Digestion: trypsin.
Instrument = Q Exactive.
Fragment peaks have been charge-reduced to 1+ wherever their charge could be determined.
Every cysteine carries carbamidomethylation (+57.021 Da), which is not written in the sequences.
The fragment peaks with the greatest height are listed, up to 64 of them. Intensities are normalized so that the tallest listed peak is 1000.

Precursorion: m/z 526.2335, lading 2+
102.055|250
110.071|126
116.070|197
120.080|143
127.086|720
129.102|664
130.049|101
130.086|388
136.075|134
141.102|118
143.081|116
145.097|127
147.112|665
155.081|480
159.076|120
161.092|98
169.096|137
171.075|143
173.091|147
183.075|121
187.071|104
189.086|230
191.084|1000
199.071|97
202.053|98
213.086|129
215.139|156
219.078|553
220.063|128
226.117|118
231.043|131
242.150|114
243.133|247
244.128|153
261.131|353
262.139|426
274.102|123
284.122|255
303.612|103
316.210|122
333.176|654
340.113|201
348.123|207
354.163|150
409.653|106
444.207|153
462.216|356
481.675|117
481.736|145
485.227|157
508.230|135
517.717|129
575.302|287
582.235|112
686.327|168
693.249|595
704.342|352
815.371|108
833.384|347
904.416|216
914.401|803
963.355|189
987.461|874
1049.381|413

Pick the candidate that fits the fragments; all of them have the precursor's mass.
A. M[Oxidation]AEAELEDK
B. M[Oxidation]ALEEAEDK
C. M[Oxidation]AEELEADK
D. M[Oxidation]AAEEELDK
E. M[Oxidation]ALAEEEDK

Candidate C, M[Oxidation]AEELEADK.

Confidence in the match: confident, 99%
Peaks accounted for: 102.055 (immonium E), 129.102 (y(1)-H2O), 130.086 (y(1)-NH3), 147.112 (y(1)), 155.081 (b(2)-CH4SO), 191.084 (a(2)), 219.078 (b(2)), 244.128 (y(2)-H2O), 262.139 (y(2)), 284.122 (b(3)-CH4SO), 333.176 (y(3)), 348.123 (b(3)), 444.207 (y(4)-H2O), 462.216 (y(4)), 517.717 (precursor-NH3(2+)), 575.302 (y(5)), 686.327 (y(6)-H2O), 704.342 (y(6)), 815.371 (y(7)-H2O), 833.384 (y(7)), 904.416 (y(8))